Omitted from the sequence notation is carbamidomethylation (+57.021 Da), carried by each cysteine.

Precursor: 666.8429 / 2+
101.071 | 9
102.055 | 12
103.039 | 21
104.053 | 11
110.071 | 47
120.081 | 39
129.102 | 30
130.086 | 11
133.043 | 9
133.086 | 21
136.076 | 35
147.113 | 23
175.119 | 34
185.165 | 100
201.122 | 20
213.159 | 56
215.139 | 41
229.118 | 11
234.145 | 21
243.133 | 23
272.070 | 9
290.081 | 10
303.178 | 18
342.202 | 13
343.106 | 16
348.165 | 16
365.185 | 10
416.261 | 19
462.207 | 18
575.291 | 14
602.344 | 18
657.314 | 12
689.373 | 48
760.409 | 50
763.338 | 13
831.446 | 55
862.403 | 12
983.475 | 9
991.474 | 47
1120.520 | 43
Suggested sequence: VLECAASWLQR
Estimated probability: 99%
Other possibilities: -
Mods: only the fixed ones
Matched intensity: 60%
Bond coverage: 9 of 10
Protein: Integrator complex subunit 15 (INTS15, Q96N11)
Neutral mass: 1331.671 Da
Order taken from the database: V1-L2
Peak assignments: y1 at 175.119, y2 at 303.178, y3 at 416.261, y4 at 602.344, y5 at 689.373, y6 at 760.409, y7 at 831.446, y8 at 991.474, y9 at 1120.520, b2 at 213.159, b3 at 342.202, a2 at 185.165, int LE-CO at 215.139, int LE at 243.133, int EC-H2O at 272.070, int EC at 290.081, imm. Q at 101.071, imm. E at 102.055, imm. C(cam) at 133.043

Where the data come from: Taxonomy: Homo sapiens. Fragmentation by HCD.